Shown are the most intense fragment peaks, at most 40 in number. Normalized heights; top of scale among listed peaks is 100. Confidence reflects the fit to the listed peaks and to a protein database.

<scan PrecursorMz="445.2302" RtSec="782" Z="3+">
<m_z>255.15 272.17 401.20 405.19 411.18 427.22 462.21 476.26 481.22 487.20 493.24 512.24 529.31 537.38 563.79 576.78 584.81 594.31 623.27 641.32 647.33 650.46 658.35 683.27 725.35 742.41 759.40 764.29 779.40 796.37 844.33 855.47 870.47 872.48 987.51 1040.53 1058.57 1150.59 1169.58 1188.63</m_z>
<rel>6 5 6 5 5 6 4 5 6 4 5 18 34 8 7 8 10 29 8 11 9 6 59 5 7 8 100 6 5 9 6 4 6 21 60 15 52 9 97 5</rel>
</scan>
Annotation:
255.15 y2-NH3
272.17 y2
462.21 b4
529.31 y4
584.81 y10-H2O++
641.32 y5-NH3
658.35 y5
759.40 y6
855.47 y7-NH3
872.48 y7
987.51 y8
1040.53 y9-H2O
1058.57 y9
1169.58 y10-NH3
Assignment: FQADLTEEKPR (99%)
PTMs: none | Monoisotopic mass: 1332.6674 Da | Precursor error: +1.0 ppm | Matched intensity: 71% | Bonds covered: 7 of 10 | Observed mass: 1332.669 Da

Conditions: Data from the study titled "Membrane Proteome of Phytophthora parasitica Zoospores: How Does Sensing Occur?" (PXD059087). The sample originates from Phytophthora nicotianae. Recorded for this sample: material: zoospore cell body membrane fraction; time: zoospore stage; medium: V8 liquid medium, then 2% water agar for 7 days, zoospores released in water; extract: membrane-enriched (Mem-PER), SDS-PAGE gel band in-gel tryptic digest. Proteolysis was carried out with trypsin. Mass spectrometer used: timsTOF Pro.